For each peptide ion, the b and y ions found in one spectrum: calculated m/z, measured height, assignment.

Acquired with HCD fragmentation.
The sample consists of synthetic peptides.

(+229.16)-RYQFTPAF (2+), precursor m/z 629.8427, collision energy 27
166.086 8 [y1]
237.123 4 [y2]
334.176 72 [y3]
386.271 4 [b1]
412.734 6 [b4^2]
435.224 7 [y4]
463.258 59 [b5^2]
511.785 10 [b6^2]
547.303 100 [b7^2]
677.393 3 [b3]
824.462 5 [b4]
925.509 38 [b5]
1093.599 5 [b7]

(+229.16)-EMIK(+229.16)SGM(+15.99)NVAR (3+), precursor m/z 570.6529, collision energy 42
175.119 100 [y1]
230.137 7 [y4^2]
246.156 8 [y2]
345.224 5 [y3]
359.213 40 [b1]
459.267 15 [y4]
480.801 26 [b4^2]
490.253 34 [b2]
524.317 12 [b5^2]
552.828 31 [b6^2]
554.311 1 [y8^2]
603.337 20 [b3]
626.346 8 [b7^2]
676.373 3 [y10^2]
683.367 8 [b8^2]

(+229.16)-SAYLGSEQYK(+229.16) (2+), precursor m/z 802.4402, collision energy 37
317.202 48 [b1]
376.276 61 [y1]
388.239 70 [b2]
539.339 39 [y2]
551.303 100 [b3]
664.387 46 [b4]
667.398 29 [y3]
721.408 23 [b5]
796.440 16 [y4]
808.440 19 [b6]
883.472 19 [y5]
937.483 30 [b7]
940.494 62 [y6]
1053.578 32 [y7]
1065.541 26 [b8]
1216.641 18 [y8]
1228.605 12 [b9]
1287.678 11 [y9]

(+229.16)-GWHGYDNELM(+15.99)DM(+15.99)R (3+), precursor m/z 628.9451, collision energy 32
175.119 17 [y1]
287.192 6 [b1]
305.669 68 [b3^2]
322.154 41 [y2]
334.179 100 [b4^2]
349.154 2 [y5^2]
415.711 23 [b5^2]
437.181 8 [y3]
473.224 69 [b6^2]
530.246 42 [b7^2]
584.217 13 [y4]
594.767 76 [b8^2]
610.330 37 [b3]
651.309 15 [b9^2]
667.351 19 [b4]
697.301 16 [y5]
724.827 3 [b10^2]
782.340 13 [b11^2]
826.343 7 [y6]
830.415 6 [b5]
940.386 10 [y7]
945.442 8 [b6]
1055.413 8 [y8]
1059.485 3 [b7]
1188.527 5 [b8]
1218.477 4 [y9]
1275.498 4 [y10]

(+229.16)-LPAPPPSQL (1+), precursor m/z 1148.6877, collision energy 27
343.254 8 [b1]
440.307 2 [b2]
444.245 2 [y4]
511.344 30 [b3]
541.298 10 [y5]
608.397 6 [b4]
638.351 100 [y6]
709.388 2 [y7]
806.441 22 [y8]
889.534 2 [b7]
1017.593 4 [b8]

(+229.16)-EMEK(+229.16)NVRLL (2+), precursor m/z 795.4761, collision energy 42
245.186 7 [y2]
359.213 100 [b1]
401.287 29 [y3]
486.332 25 [y6^2]
488.781 17 [b4^2]
490.253 36 [b2]
500.355 23 [y4]
545.802 59 [b5^2]
595.336 35 [b6^2]
614.398 21 [y5]
616.373 20 [y8^2]
619.296 58 [b3]
673.387 54 [b7^2]
729.929 18 [b8^2]
971.656 35 [y6]
976.554 11 [b4]
1090.597 15 [b5]
1100.699 11 [y7]
1189.665 16 [b6]
1231.739 29 [y8]

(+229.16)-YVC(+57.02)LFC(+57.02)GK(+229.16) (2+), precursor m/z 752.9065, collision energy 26
376.276 13 [y1]
393.234 100 [b1]
433.297 44 [y2]
492.302 96 [b2]
593.328 59 [y3]
652.333 38 [b3]
740.396 84 [y4]
765.417 66 [b4]
853.480 33 [y5]
912.485 50 [b5]
1013.511 86 [y6]
1072.516 12 [b6]
1112.579 78 [y7]

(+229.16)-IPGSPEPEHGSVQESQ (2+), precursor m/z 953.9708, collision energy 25
147.076 8 [y1]
234.108 7 [y2]
343.254 100 [b1]
491.210 10 [y4]
584.361 11 [b4]
615.819 8 [b10^2]
659.335 16 [b11^2]
708.870 16 [b12^2]
734.332 9 [y7]
772.899 51 [b13^2]
782.847 16 [y15^2]
810.456 31 [b6]
837.420 92 [b14^2]
880.936 51 [b15^2]
1036.551 9 [b8]
1097.486 27 [y10]
1173.610 17 [b9]
1317.664 6 [b11]
1323.581 10 [y12]
1416.732 13 [b12]
1564.687 49 [y15]

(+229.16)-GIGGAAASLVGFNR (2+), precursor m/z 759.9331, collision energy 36
175.119 66 [y1]
287.192 100 [b1]
289.162 13 [y2]
400.276 58 [b2]
436.230 6 [y3]
457.297 24 [b3]
493.252 26 [y4]
514.319 22 [b4]
585.356 39 [b5]
592.320 15 [y5]
656.393 40 [b6]
705.404 7 [y6]
727.430 36 [b7]
792.436 12 [y7]
814.462 56 [b8]
863.473 14 [y8]
927.546 32 [b9]
934.510 15 [y9]
1005.548 7 [y10]
1026.615 20 [b10]
1062.569 12 [y11]
1083.636 15 [b11]
1119.591 45 [y12]
1230.704 3 [b12]
1232.675 10 [y13]

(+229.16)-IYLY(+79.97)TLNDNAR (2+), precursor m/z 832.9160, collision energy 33
175.119 29 [y1]
246.156 11 [y2]
343.254 100 [b1]
360.199 90 [y3]
475.226 11 [y4]
506.318 38 [b2]
589.269 11 [y5]
619.402 20 [b3]
661.792 2 [y10^2]
702.353 5 [y6]
803.401 10 [y7]
862.431 13 [b4]
963.479 10 [b5]
1046.430 9 [y8]
1076.563 7 [b6]
1159.514 14 [y9]
1190.606 6 [b7]
1305.633 19 [b8]
1322.578 41 [y10]
1419.676 3 [b9]
1490.713 7 [b10]

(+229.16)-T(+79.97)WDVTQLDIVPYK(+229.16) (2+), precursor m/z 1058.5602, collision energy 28
376.276 17 [y1]
411.184 18 [b1]
539.339 3 [y2]
597.264 2 [b2]
636.392 100 [y3]
712.290 15 [b3]
735.460 16 [y4]
811.359 11 [b4]
848.544 12 [y5]
912.407 2 [b5]
963.571 9 [y6]
1040.465 2 [b6]
1076.655 6 [y7]
1153.549 5 [b7]
1204.714 4 [y8]
1268.576 8 [b8]
1305.762 6 [y9]
1381.660 7 [b9]
1404.830 5 [y10]
1480.729 14 [b10]
1519.857 2 [y11]
1705.936 4 [y12]

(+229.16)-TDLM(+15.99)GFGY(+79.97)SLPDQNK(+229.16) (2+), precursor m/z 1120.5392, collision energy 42
331.218 15 [b1]
376.276 24 [y1]
446.245 100 [b2]
490.319 16 [y2]
559.329 24 [b3]
618.377 33 [y3]
706.364 3 [b4]
733.404 4 [y4]
763.386 2 [b5]
830.457 47 [y5]
943.541 6 [y6]
1030.573 5 [y7]
1330.624 1 [y9]

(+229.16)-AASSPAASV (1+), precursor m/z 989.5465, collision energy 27
301.207 16 [b1]
372.244 25 [b2]
444.245 20 [y5]
459.276 29 [b3]
531.277 5 [y6]
546.308 100 [b4]
643.361 1 [b5]
689.346 4 [y8]
714.398 28 [b6]
785.435 55 [b7]
872.468 35 [b8]

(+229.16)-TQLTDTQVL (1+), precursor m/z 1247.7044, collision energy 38
331.218 49 [b1]
459.276 100 [b2]
572.361 49 [b3]
673.408 20 [b4]
788.435 85 [b5]
889.483 22 [b6]
1017.541 20 [b7]